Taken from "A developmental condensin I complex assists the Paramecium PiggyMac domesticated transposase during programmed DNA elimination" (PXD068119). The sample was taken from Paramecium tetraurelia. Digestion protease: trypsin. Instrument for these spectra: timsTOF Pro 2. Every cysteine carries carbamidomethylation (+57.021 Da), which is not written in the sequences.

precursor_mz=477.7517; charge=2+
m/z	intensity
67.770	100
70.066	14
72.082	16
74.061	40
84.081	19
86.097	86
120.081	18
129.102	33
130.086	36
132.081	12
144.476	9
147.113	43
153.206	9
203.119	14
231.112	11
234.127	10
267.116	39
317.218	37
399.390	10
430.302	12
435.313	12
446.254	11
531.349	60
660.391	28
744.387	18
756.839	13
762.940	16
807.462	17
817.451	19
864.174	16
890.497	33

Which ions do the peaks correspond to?
86.10  imm(L/I)
531.35  y5
147.11  y1
74.06  imm(T)
267.12  a2
317.22  y3
130.09  y1-NH3
129.10  y1-H2O
660.39  y6
84.08  imm(K-NH3)
744.39  b7-CH4SO
120.08  imm(F)
807.46  y7
430.30  y4
231.11  b2-CH4SO

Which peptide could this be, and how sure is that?
M(+15.99)FETLGLK
Reliability: confident

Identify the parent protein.
Tr-type G domain-containing protein (GSPATT00037624001, A0CEH0), residues 287 to 294; number of other genes with the same peptide: 4.